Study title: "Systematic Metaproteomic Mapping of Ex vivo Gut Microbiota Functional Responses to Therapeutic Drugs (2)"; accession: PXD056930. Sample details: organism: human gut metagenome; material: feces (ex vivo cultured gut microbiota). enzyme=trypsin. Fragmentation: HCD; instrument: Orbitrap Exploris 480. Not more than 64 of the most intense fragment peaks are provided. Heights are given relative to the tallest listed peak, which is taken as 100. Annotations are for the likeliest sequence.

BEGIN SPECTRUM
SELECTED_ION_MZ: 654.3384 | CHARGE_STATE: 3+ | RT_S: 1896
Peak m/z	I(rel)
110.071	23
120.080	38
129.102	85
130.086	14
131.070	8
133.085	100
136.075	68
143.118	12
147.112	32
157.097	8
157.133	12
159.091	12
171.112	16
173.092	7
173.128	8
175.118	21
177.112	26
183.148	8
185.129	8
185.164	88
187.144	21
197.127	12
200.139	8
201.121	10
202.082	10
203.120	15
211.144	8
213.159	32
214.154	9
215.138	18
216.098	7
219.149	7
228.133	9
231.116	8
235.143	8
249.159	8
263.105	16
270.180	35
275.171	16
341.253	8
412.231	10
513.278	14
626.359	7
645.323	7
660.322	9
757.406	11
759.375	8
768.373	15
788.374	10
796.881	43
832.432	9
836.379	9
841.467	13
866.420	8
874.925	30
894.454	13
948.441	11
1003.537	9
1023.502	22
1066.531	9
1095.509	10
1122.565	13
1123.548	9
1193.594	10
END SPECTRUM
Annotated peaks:
  147.112 y1 +K
  275.171 y3 +GA
  412.231 y4 +H
  513.278 y5 +T
  626.359 y6 +I
  757.406 y7 +M
  894.454 y8 +H
  1023.502 y9 +E
  1122.565 y10 +V
  1193.594 y11 +A
  768.373 y16++
  796.881 y17++ +G
  874.925 y19++ +GV
  213.159 b2 +VI
  270.180 b3 +G
  129.102 y1-H2O
  130.086 y1-NH3
  200.139 y2-H2O
  201.121 y2-NH3
  645.323 y12-H2O++
  788.374 y17-NH3++
  866.420 y19-NH3++
  185.164 a2
  143.118 int(IG-CO)
  157.097 int(GV)
  171.112 int(IG)
  187.144 int(IT-CO)
  197.127 int(IT-H2O)
  215.138 int(IT)
  110.071 imm. H
Suggested sequence: VIGVGGGGGNAVEHMITHGAK
Match confidence: high, 99%
Modified residues: none; Formula: C83H137N27O26S; Error: -0.8 ppm; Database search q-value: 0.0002; Neutral mass: 1959.993 Da; Stretches of unproven order: V1-I2, G6-N10, G19-A20